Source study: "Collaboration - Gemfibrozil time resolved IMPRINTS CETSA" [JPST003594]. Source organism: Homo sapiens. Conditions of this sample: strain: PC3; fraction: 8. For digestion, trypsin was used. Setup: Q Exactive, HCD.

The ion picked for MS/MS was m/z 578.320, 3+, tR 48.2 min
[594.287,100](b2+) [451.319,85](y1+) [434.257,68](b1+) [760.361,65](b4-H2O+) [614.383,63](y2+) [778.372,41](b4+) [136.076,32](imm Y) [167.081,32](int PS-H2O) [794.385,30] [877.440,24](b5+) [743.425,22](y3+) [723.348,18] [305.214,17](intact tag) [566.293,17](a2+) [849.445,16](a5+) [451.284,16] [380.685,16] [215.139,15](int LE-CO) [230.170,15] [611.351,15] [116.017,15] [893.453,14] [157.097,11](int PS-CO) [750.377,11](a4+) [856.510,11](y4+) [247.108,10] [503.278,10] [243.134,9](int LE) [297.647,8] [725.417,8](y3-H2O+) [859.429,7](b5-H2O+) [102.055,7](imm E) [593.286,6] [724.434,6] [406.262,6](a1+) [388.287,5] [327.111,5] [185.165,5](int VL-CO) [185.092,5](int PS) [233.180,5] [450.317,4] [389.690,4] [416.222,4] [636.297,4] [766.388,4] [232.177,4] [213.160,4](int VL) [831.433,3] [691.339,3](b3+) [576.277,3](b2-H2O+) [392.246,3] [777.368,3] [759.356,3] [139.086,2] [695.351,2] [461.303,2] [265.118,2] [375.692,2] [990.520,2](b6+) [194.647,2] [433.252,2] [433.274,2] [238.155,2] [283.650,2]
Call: [+304.2071]-EC[+57.0215]PSVLEYK[+304.2071] - very high
PTMs: a TMTpro tag on the N-terminus, carbamidomethylation on C2 and a TMTpro tag on K9 | Calculated monoisotopic mass: 1731.9363 Da | Explained intensity: 73% | Bonds covered: 8 of 8 | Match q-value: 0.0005 | Organism: Homo sapiens | Precursor neutral mass: 1731.938 Da | Order not fixed by the main ion series: none
Apparently also in the isolation window: [+304.2071]-SSDEAVILC[+57.0215]K[+304.2071], charge 3, m/z 577.33; its peaks: y2+ at 611.351, b4+ at 723.348, y3+ at 724.434, b5+ at 794.385, b6+ at 893.453